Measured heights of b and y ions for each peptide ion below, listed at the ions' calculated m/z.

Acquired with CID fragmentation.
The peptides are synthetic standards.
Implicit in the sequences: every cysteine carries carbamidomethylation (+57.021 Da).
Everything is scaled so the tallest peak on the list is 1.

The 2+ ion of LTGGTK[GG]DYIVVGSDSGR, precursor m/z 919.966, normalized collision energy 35
319.172 [0.16] = y3
434.199 [0.06] = y4
521.231 [0.09] = y5
578.253 [1.00] = y6
659.854 [0.01] = b12 2+
672.367 [0.09] = b6
677.321 [0.80] = y7
705.355 [0.04] = y12 2+
755.878 [0.09] = y13 2+
776.390 [0.83] = y8
784.389 [0.06] = y14 2+
787.394 [0.12] = b7
804.399 [0.12] = b15 2+
812.900 [0.41] = y15 2+
832.910 [0.02] = b16 2+
863.424 [0.29] = y16 2+
889.474 [0.30] = y9
950.458 [0.13] = b8
1052.537 [0.30] = y10
1063.542 [0.35] = b9
1162.610 [0.38] = b10
1167.564 [0.30] = y11
1261.679 [0.50] = b11
1318.700 [0.04] = b12
1405.732 [0.04] = b13
1409.702 [0.08] = y12
1520.759 [0.05] = b14
1607.791 [0.01] = b15
1624.792 [0.02] = y15

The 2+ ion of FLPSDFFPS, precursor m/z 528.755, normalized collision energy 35
203.103 [0.62] = y2
261.160 [0.51] = b2
350.171 [0.76] = y3
358.213 [0.02] = b3
445.245 [0.03] = b4
497.239 [0.27] = y4
560.271 [0.05] = b5
612.266 [0.03] = y5
699.298 [0.01] = y6
707.340 [0.80] = b6
796.351 [1.00] = y7
854.408 [0.99] = b7
951.461 [0.05] = b8

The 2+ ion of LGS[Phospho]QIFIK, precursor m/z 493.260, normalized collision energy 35
147.113 [0.19] = y1
171.113 [0.21] = b2
260.197 [0.41] = y2
260.678 [0.05] = y4 2+
324.708 [0.01] = y5 2+
338.111 [0.14] = b3
407.265 [1.00] = y3
408.207 [0.22] = y6 2+
436.717 [0.06] = y7 2+
466.170 [0.06] = b4
520.349 [0.37] = y4
579.254 [0.07] = b5
648.408 [0.23] = y5
726.322 [0.07] = b6
815.406 [0.28] = y6
839.406 [0.12] = b7
872.428 [0.35] = y7

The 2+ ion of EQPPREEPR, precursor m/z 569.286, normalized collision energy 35
175.119 [0.05] = y1
258.108 [0.02] = b2
272.172 [0.59] = y2
355.161 [0.01] = b3
369.182 [0.01] = b6 2+
392.209 [0.02] = y6 2+
401.214 [0.10] = y3
433.704 [0.01] = b7 2+
440.735 [0.41] = y7 2+
482.230 [0.01] = b8 2+
504.765 [1.00] = y8 2+
530.257 [0.12] = y4
608.315 [0.04] = b5
686.358 [0.02] = y5
737.358 [0.17] = b6
783.411 [0.03] = y6
866.400 [0.53] = b7
880.464 [0.06] = y7
963.453 [0.03] = b8